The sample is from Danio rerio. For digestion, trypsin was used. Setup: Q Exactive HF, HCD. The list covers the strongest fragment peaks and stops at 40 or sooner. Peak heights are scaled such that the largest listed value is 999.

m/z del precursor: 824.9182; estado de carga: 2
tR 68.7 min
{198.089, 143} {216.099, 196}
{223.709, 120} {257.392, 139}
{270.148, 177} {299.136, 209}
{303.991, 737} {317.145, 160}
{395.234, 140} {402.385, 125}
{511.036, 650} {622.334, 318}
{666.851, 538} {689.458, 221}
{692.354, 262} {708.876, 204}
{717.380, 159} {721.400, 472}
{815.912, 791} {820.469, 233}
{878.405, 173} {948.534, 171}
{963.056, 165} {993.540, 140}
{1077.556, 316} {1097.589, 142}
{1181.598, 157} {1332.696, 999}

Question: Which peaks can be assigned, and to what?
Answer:
y5: 622.33
y6: 721.40
y7: 820.47
y8: 948.53
y9: 1077.56
y12: 1332.70
y12²⁺: 666.85
y13²⁺: 717.38
b2: 216.10
b3: 317.15
b2-H2O: 198.09
b3-H2O: 299.14
b12-H2O: 1181.60
parent-H2O²⁺: 815.91

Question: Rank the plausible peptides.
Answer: QSTPSAEQVVATFQR (confidence 0.99)

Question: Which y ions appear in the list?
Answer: y5, y6, y7, y8, y9, y12 and y13.

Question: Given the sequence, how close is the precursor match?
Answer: The calculated m/z is 824.9181, so the error is +0.1 ppm.